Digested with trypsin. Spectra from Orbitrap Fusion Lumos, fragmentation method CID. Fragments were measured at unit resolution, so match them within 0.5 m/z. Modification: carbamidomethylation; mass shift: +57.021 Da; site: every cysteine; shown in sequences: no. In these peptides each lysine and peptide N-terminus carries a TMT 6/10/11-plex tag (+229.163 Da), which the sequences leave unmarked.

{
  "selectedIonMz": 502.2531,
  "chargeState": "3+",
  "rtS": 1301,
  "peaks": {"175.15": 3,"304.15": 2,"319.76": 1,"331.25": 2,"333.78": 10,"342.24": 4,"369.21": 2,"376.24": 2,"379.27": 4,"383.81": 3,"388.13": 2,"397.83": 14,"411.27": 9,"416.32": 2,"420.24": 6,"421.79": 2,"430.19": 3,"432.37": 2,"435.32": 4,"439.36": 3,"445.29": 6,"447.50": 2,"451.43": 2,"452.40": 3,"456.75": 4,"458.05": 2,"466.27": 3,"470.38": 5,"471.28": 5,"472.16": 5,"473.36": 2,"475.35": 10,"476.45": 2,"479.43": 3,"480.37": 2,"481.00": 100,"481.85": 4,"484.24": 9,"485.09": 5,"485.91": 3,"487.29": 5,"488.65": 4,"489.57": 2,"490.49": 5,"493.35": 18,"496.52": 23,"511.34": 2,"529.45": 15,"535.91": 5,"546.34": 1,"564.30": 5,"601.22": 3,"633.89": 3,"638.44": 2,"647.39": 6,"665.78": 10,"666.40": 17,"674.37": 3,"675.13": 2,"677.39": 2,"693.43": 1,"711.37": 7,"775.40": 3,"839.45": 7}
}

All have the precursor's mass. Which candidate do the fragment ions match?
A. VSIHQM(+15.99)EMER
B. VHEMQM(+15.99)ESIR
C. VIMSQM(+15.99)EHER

A fits best. Matching b and y ions: 17 for A, 3 for B and 5 for C.

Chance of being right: 99%
Peak identities: {"y1": 175.15, "b4(2+)": 333.78, "b5(2+)": 397.83, "y6-H2O(2+)": 411.27, "b2": 416.32, "y6(2+)": 420.24, "y3": 435.32, "p-H2O(3+)": 496.52, "b3": 529.45, "b7(2+)": 535.91, "y4": 564.30, "b9(2+)": 665.78, "y5": 711.37, "y6": 839.45}